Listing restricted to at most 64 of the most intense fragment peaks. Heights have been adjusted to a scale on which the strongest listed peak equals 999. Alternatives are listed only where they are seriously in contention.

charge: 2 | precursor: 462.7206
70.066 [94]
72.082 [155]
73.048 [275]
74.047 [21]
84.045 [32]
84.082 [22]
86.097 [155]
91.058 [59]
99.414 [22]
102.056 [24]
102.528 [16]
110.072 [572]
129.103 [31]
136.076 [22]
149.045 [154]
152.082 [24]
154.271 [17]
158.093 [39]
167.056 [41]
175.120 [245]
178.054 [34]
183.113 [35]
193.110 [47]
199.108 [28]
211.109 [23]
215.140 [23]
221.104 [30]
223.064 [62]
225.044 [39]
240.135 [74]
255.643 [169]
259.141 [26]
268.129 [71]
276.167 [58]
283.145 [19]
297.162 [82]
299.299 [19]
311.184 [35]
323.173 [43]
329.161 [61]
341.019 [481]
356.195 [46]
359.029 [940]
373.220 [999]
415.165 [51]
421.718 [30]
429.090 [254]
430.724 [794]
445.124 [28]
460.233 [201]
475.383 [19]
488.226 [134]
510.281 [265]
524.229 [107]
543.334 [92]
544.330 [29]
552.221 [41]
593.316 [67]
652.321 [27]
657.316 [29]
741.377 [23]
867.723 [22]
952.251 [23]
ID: (-17.03)-QGVM(+15.99)HPTR 99%
Chemical formula: C38H61N13O12S
Cleavages seen: 5 of 7
Organism: Gibberella zeae
Observed mass: 923.427 Da
Stretches of unproven order: Q1-V3
Labelled peaks:
m/z 70.066: immonium P
m/z 72.082: immonium V
m/z 84.045: a1
m/z 110.072: immonium H
m/z 158.093: y1-NH3
m/z 175.120: y1
m/z 240.135: a3
m/z 255.643: y4^2
m/z 259.141: y2-NH3
m/z 268.129: b3
m/z 276.167: y2
m/z 297.162: y5-CH4SO^2
m/z 329.161: y5^2
m/z 356.195: y3-NH3
m/z 373.220: y3
m/z 415.165: b4
m/z 430.724: precursor-CH4SO^2
m/z 488.226: b5-CH4SO
m/z 510.281: y4
m/z 524.229: a5
m/z 552.221: b5
m/z 593.316: y5-CH4SO
m/z 657.316: y5

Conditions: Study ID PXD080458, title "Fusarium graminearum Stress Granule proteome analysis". Sample from Fusarium graminearum. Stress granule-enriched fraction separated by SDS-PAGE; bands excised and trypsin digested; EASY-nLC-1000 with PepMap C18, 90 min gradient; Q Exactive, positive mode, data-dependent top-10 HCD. Recorded for this sample: extract: stress granule-enriched fraction. Proteins were proteolysed with trypsin. Acquisition was done on Q Exactive.